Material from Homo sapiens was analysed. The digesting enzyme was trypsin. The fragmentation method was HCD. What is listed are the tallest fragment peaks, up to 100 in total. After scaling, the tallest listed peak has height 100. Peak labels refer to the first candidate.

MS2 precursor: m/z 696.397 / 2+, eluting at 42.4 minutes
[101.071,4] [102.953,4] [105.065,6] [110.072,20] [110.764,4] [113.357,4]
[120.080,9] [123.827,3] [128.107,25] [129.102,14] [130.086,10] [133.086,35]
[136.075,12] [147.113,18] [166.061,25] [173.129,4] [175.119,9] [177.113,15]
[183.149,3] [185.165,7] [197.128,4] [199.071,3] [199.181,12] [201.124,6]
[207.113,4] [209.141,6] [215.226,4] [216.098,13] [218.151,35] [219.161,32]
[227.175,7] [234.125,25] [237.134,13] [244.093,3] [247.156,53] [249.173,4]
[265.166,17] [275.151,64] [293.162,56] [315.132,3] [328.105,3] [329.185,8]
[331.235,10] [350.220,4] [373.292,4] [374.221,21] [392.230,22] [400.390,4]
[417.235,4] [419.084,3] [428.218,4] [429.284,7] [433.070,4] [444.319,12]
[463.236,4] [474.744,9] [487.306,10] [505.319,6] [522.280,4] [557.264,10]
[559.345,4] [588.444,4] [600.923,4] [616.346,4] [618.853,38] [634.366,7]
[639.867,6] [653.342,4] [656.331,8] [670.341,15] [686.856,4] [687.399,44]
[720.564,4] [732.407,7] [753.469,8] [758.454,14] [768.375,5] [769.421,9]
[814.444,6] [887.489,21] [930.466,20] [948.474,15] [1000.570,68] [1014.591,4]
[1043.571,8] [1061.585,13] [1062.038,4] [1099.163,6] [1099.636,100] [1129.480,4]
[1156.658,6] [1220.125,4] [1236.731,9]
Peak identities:
ion	m/z
y1+	147.113
y2+	218.151
y3+	331.235
y4+	444.319
y5+	559.345
y6+	687.399
y7+	758.454
y8+	887.489
y9+	1000.570
y10+	1099.636
y11++	618.853
b2+	293.162
b3+	392.230
b4+	505.319
b5+	634.366
b7++	417.235
b8+	948.474
b8++	474.744
y1-H2O+	129.102
y1-NH3+	130.086
y2-NH3+	201.124
b2-H2O+	275.151
b3-H2O+	374.221
b4-H2O+	487.306
b5-H2O+	616.346
b8-H2O+	930.466
b9-H2O+	1043.571
b9-H2O++	522.280
b10-H2O+	1156.658
a1+	128.107
a2+	265.166
LI-CO internal	199.181
HV-CO internal	209.141
QD-CO internal	216.098
LI internal	227.175
HV internal	237.134
QD internal	244.093
AQD internal	315.132
HVL internal	350.220
AQDL internal	428.218
imm Q	101.071
imm H	110.072
Ranking:
1. [+42.0106]-IHVLEAQDLIAK | 0.99
Explained intensity: 64%
Protein: Extended synaptotagmin-1 (ESYT1, Q9BSJ8)
Location: 651-662
Organism: Homo sapiens
Measured neutral mass: 1390.779 Da
Order taken from the database: none